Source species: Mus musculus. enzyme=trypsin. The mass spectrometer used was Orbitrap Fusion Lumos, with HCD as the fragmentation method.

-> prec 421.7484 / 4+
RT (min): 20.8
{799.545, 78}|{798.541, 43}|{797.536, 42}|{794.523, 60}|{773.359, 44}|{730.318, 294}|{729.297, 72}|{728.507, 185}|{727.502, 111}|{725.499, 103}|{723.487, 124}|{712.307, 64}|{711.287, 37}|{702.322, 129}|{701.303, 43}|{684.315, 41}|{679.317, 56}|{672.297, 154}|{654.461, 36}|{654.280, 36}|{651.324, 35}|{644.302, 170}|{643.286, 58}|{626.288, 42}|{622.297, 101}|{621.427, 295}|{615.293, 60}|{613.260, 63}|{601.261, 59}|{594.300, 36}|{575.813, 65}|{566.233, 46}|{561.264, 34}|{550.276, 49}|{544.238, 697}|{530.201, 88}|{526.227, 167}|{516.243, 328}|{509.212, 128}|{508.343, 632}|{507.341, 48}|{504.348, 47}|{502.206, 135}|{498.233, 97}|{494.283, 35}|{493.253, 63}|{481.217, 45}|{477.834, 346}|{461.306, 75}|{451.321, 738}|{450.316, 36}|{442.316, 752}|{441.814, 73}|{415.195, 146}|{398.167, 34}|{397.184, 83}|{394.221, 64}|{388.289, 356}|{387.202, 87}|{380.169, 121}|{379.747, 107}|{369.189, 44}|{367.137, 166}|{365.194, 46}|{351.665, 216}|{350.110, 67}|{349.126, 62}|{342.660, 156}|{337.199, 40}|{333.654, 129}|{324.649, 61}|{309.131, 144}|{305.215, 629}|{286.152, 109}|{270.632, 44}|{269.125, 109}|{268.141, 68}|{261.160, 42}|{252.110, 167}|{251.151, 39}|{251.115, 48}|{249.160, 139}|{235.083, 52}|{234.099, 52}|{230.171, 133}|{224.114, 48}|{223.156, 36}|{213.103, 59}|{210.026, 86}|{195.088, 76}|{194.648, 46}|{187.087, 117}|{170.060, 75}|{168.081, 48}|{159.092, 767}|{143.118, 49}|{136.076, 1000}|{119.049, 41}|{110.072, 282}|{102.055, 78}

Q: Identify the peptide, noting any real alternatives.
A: EREEWAK(+304.21)K(+304.21) (prob. 99%)

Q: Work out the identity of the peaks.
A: 102.06 = a1, 159.09 = Imm-W, 268.14 = b2-H2O, 269.13 = b2-NH3, 286.15 = b2, 305.22 = whole tag, 387.20 = a3, 397.18 = b3-H2O, 398.17 = b3-NH3, 415.20 = b3, 442.32 = y2^2, 451.32 = y1, 477.83 = y3^2, 516.24 = a4, 526.23 = b4-H2O, 544.24 = b4, 702.32 = a5, 712.31 = b5-H2O, 730.32 = b5

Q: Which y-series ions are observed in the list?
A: y1, y2 and y3.

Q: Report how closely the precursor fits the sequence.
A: That is an error of +2.6 ppm, since the calculated m/z is 421.7473.